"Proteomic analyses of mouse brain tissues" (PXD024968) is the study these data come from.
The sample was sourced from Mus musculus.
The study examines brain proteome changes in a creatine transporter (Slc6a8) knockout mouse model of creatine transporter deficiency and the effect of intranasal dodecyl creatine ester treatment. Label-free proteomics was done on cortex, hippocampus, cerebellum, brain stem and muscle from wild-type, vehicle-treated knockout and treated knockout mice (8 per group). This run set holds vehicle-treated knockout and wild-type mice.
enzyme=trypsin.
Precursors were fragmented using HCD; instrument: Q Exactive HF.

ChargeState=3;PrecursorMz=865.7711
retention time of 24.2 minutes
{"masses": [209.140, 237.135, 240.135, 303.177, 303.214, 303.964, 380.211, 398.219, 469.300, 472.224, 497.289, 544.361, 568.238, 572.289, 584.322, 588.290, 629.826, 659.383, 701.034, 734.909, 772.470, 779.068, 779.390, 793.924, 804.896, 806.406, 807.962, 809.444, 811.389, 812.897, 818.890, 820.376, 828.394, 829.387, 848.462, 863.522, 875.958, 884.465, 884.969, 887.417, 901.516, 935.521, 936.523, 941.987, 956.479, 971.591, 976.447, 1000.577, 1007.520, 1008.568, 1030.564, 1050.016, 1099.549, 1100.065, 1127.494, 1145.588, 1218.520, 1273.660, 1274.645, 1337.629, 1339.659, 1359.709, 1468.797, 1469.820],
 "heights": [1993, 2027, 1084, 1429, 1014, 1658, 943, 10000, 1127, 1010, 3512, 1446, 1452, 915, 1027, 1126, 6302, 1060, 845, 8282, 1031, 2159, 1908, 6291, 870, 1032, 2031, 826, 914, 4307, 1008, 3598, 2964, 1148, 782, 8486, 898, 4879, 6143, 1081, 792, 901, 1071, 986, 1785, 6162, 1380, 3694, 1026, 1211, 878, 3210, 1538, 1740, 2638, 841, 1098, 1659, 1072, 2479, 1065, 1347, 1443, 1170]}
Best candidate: LFHVSEDPSDPNEKHPNLVHKR
Chance of being right: 90%
Molecular formula: C114H175N35O35 | Monoisotopic mass: 2594.2990 Da | Mass error: -2.9 ppm | Share of listed intensity explained: 43% | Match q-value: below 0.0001 | Protein's organism: Mus musculus | Order not shown by the fragments: L1-H3, P8-D10, P11-K14, P16-H20, K21-R22
Peaks accounted for: y2 at 303.214, y7 at 863.522, y8 at 1000.577, y12 at 1468.797, y12++ at 734.909, y15++ at 884.465, y16++ at 941.987, y18++ at 1050.016, y19++ at 1099.549, b3 at 398.219, b4 at 497.289, b5 at 584.322, b7 at 828.394, b10 at 1127.494, y15-NH3++ at 875.958, b3-H2O at 380.211, y15++ 13C at 884.969